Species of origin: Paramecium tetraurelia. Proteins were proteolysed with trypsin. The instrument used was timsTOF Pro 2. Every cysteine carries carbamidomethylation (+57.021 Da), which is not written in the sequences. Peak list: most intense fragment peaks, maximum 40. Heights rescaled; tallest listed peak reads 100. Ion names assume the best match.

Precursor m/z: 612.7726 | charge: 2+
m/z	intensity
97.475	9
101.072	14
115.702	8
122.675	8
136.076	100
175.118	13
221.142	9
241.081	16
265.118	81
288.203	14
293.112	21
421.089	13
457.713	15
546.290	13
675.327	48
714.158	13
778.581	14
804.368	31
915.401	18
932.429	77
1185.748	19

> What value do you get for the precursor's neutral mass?
Result 1223.531 Da; calc: (m/z − 1.00728) × 2.

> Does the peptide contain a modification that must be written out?
No, none to report.

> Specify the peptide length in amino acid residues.
The peptide is 9 residues long.

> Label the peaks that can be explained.
y1 +R	175.118
y2 +I	288.203
y4 +EE	546.290
y5 +E	675.327
y6 +E	804.368
y7 +Q	932.429
b2 +YE	293.112
y7-NH3	915.401
y7-H2O++	457.713
a2	265.118
imm(Q)	101.072
imm(Y)	136.076

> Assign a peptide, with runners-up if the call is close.
- YEQEEEEIR	very high

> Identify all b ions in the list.
b2.